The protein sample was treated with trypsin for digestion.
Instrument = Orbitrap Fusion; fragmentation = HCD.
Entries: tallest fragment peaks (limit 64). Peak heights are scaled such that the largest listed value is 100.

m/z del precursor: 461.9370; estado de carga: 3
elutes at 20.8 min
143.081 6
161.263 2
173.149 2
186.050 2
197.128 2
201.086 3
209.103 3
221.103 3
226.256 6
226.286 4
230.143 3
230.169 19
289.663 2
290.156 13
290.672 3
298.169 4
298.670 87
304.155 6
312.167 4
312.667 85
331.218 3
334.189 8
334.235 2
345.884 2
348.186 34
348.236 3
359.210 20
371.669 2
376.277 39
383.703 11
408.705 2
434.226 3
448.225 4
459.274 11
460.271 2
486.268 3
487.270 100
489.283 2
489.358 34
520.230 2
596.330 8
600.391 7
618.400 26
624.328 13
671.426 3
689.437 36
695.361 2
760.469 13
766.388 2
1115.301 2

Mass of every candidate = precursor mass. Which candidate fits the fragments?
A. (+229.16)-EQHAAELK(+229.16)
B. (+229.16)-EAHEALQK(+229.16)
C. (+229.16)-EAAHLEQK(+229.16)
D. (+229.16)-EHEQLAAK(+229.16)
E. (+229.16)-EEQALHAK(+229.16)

It is A, (+229.16)-EQHAAELK(+229.16).

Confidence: high, 99%
Peak assignments:
- 376.277: y1
- 489.358: y2
- 618.400: y3
- 689.437: y4
- 760.469: y5
- 359.210: b1
- 487.270: b2
- 624.328: b3
- 312.667: b3(2+)
- 695.361: b4
- 348.186: b4(2+)
- 383.703: b5(2+)
- 448.225: b6(2+)
- 600.391: y3-18
- 671.426: y4-18
- 304.155: b3-17(2+)
- 331.218: a1
- 459.274: a2
- 596.330: a3
- 143.081: int. AA
- 201.086: int. AE
- 209.103: int. HA
- 230.169: cleaved tag